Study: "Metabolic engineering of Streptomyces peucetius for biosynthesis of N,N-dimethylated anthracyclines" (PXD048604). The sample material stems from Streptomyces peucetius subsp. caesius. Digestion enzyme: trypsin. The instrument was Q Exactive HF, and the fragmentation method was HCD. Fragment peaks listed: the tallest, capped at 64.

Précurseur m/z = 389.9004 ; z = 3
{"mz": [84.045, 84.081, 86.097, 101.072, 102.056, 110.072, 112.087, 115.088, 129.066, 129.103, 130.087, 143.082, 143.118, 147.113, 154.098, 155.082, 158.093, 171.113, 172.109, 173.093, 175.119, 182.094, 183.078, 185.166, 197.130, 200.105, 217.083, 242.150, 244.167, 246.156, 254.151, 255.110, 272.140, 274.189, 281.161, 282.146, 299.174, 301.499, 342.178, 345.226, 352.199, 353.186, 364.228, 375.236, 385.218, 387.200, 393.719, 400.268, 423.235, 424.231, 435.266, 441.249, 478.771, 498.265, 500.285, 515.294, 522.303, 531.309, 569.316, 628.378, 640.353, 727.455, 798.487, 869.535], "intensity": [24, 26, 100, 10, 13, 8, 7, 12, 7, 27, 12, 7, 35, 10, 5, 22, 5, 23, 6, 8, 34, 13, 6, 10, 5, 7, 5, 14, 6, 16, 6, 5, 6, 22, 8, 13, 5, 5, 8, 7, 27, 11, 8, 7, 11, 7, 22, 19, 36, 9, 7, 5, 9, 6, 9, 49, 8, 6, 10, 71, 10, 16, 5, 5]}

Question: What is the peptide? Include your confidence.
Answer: QAVAAVIDRPK - 0.99

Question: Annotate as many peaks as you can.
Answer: 147.113 is y1; 244.167 is y2; 400.268 is y3; 515.294 is y4; 628.378 is y5; 727.455 is y6; 364.228 is y6 2+; 798.487 is y7; 869.535 is y8; 435.266 is y8 2+; 200.105 is b2; 299.174 is b3; 441.249 is b5; 129.103 is y1-H2O; 130.087 is y1-NH3; 498.265 is y4-NH3; 182.094 is b2-H2O; 183.078 is b2-NH3; 281.161 is b3-H2O; 282.146 is b3-NH3; 352.199 is b4-H2O; 353.186 is b4-NH3; 423.235 is b5-H2O; 522.303 is b6-H2O; 101.072 is a1; 172.109 is a2; 115.088 is internal-AA-CO; 143.082 is internal-AA; 143.118 is internal-AV-CO; 171.113 is internal-AV; 242.150 is internal-AVA; 385.218 is internal-IDR; 84.045 is immonium Q-NH3; 84.081 is immonium K-NH3; 86.097 is immonium L/I; 112.087 is immonium R-NH3

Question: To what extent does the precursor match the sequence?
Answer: Theoretical m/z = 389.8997, thus error = +1.9 ppm.